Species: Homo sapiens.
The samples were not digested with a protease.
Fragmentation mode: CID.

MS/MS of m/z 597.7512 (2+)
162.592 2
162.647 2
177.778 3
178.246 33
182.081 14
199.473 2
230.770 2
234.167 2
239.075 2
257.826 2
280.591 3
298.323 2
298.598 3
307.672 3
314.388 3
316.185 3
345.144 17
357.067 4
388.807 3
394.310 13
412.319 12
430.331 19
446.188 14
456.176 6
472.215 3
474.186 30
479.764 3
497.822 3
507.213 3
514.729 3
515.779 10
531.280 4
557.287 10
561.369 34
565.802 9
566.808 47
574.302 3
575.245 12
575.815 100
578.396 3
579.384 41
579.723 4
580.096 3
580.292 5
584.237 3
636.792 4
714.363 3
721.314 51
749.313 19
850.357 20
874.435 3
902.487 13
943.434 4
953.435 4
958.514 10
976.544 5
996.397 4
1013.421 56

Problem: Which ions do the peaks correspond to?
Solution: 182.081 y1, 345.144 y2, 446.188 b4, 456.176 y3-H2O, 474.186 y3, 575.245 b5-H2O, 584.237 y4-H2O, 721.314 b6, 749.313 y5, 850.357 b7, 996.397 b8-NH3, 1013.421 b8

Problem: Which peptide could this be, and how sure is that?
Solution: STEQFQEYY
How sure: confident, 99%

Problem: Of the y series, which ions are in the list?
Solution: y1, y2, y3 and y5.

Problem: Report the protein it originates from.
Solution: WD repeat-containing protein 47 (WDR47, O94967), residues 422 to 430.

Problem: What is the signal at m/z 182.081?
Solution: The ion y1 accounts for m/z 182.081: the last residue (Y), charge 1+.

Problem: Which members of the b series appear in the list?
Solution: b4, b6, b7 and b8.